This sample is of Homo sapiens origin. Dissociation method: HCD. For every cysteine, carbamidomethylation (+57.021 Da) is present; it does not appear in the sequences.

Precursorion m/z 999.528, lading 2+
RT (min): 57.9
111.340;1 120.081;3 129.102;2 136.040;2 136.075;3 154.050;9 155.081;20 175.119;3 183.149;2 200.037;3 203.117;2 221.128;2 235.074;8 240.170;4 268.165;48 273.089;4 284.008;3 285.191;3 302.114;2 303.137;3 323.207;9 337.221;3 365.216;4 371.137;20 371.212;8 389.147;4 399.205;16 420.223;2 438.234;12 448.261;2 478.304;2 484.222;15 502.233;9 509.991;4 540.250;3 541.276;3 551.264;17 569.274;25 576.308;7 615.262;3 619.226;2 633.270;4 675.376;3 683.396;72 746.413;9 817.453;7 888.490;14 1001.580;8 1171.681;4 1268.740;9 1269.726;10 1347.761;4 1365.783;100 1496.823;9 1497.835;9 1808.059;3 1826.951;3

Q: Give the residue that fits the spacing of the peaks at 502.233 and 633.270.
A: The two peaks differ by 131.037; this matches methionine (M), residue mass 131.040.

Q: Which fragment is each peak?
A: 175.119 y1 | 576.308 y6 | 675.376 y7 | 746.413 y8 | 817.453 y9 | 888.490 y10 | 1001.580 y11 | 1171.681 y13 | 1268.740 y14 | 1365.783 y15 | 683.396 y15++ | 1496.823 y16 | 235.074 b2 | 389.147 b4 | 502.233 b5 | 633.270 b6 | 1347.761 y15-H2O | 371.137 b4-H2O | 438.234 b5-CH4SO | 484.222 b5-H2O | 569.274 b6-CH4SO | 615.262 b6-H2O | 155.081 internal-PG | 268.165 internal-PGL | 302.114 internal-M[Oxidation]PG | 365.216 internal-PPGL | 399.205 internal-PGLM | 478.304 internal-PPGLL | 1497.835 y16 13C

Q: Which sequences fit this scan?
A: SM[Oxidation]PGLMPPGLLAAAVSGLGSR
Est. probability: 99%